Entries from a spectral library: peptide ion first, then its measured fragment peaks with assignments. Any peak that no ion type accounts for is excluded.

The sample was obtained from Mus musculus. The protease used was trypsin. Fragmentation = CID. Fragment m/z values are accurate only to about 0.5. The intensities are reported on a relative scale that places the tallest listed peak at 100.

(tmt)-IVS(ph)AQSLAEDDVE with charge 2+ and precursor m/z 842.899
442.27 17 b2
459.01 20 y4-H2O
477.01 16 y4
606.06 26 y5
677.06 90 y6
808.18 58 b5
833.57 14 p-H2O^2
877.19 53 y8
895.24 21 b6
910.30 20 b7-H3PO4
990.28 94 b7-H2O
1008.25 100 b7
1079.30 97 b8
1208.38 58 b9
1243.39 18 y11
1438.50 38 b11
Confidence in the match: near certain, 98%

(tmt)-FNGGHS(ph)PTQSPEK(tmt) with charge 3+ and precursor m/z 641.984
376.18 14 y1
406.24 16 b6-H3PO4^2
455.05 21 b6^2 or b7-H3PO4^2
505.31 15 y2 or b8-H3PO4^2
508.38 24 y7^2
545.31 43 b8-H2O^2
569.18 12 b9-H3PO4^2
584.19 15 y3-H2O
602.23 100 y3
618.33 24 b9^2
652.77 56 b10-H2O^2
689.23 51 y4
690.24 8 y4 iso1
742.18 15 b5
Confidence in the match: near certain, 98%

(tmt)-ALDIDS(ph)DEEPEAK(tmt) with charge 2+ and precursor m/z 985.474
376.20 19 y1
414.30 14 b2
447.24 35 y2
529.39 100 b3
642.13 18 b4
673.26 85 y4
674.19 20 y4 iso1
757.24 51 b5
802.23 15 y5
826.08 25 b6-H3PO4 or y12-H2O^2
941.32 32 b7-H3PO4
976.18 20 p-H2O^2
1039.26 19 b7
1046.28 19 y7
1115.54 38 y8-H3PO4
1199.60 51 b9-H3PO4
1213.21 22 y8
1230.46 14 y9-H3PO4
1297.22 28 b9
1343.40 45 y10-H3PO4
1344.58 22 y10-H3PO4 iso1
1425.53 18 b11-H3PO4
Confidence in the match: near certain, 99%